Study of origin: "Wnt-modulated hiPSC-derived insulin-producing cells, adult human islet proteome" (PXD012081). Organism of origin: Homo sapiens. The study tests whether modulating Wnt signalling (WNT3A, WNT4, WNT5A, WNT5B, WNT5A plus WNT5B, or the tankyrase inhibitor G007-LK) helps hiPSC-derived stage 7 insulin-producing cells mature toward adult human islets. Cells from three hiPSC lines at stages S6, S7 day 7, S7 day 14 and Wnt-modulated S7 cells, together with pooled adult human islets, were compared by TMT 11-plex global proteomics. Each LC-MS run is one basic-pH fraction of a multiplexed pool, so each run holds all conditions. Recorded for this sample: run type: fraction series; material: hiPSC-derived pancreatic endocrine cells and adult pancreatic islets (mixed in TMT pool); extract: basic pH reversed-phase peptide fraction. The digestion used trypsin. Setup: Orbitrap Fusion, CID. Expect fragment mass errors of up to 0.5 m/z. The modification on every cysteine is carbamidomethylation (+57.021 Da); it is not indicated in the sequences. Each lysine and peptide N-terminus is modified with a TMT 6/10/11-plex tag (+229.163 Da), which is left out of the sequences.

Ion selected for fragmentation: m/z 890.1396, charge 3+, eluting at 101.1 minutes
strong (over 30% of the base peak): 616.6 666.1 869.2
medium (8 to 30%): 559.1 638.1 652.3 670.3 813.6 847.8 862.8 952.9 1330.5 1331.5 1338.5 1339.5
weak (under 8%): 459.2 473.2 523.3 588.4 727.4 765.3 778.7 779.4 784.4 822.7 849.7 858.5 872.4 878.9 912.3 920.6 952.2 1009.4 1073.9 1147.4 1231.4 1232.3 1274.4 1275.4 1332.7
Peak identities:
523.3  y2 +M[+15.9949]K
652.3  y3 +E
765.3  y4 +L
912.3  y5 +M[+15.9949]
1338.5  y9
670.3  y9²⁺
862.8  y13²⁺
1231.4  b7
616.6  b7²⁺
1330.5  b8 +V
666.1  b8²⁺
778.7  b10²⁺ +PE
878.9  b12²⁺ +SI
952.9  b13²⁺ +M[+15.9949]
559.1  b6²⁺ or a1
1232.3  b7 isotope
1331.5  b8 isotope
1339.5  y9 isotope
Possible peptides:
* KEVEGDDVPESIM[+15.9949]LEM[+15.9949]K, probability 0.99
Mods: oxidation on M13 and oxidation on M16; Calculated monoisotopic mass: 2667.3956 Da; Error: +0.5 ppm; Share of listed intensity explained: 52%; Backbone bonds with an ion: 8 of 16; From protein: Heterogeneous nuclear ribonucleoprotein U-like protein 2 (HNRNPUL2, Q1KMD3); Protein positions: 577-593; Precursor neutral mass: 2667.397 Da